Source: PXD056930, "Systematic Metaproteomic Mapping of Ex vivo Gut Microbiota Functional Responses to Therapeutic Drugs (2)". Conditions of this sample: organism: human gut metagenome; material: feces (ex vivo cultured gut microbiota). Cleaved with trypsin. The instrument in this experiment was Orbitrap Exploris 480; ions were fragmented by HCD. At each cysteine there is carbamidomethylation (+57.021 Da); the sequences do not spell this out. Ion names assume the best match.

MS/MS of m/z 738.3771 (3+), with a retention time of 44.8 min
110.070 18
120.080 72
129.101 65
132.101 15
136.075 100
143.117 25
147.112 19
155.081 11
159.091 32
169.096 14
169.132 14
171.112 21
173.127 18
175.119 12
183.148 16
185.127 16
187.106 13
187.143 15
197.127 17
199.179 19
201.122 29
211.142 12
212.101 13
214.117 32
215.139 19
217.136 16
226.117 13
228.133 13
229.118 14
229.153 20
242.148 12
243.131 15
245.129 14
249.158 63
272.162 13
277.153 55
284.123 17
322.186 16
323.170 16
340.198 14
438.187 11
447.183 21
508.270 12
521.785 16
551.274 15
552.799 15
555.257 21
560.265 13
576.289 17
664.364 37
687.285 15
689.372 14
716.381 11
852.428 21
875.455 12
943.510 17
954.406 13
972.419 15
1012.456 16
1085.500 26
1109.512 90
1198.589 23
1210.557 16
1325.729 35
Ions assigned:
136.08: imm Y
159.09: imm W
175.12: y1
226.12: internal-PAG
323.17: b4
340.20: internal-PNK
438.19: b5
551.27: b6
552.80: b11^2
555.26: y9^2
576.29: y5
664.36: b7
689.37: y6
852.43: y7
875.46: b9
1012.46: y8
1109.51: y9
1210.56: y10
First choice: PPAGDILPNKTPCYITGWGR (confidence 99%)
Modifications: only the fixed ones
Elemental formula: C100H153N27O28S
Theoretical neutral mass: 2212.1099 Da
Mass error: -0.2 ppm
Intensity explained: 32%
Backbone bonds with an ion: 12 of 19
Measured neutral mass: 2212.109 Da
Peptide ends: one end was not made by the enzyme
Order not shown by the fragments: P1-G4, P8-N9, T16-G19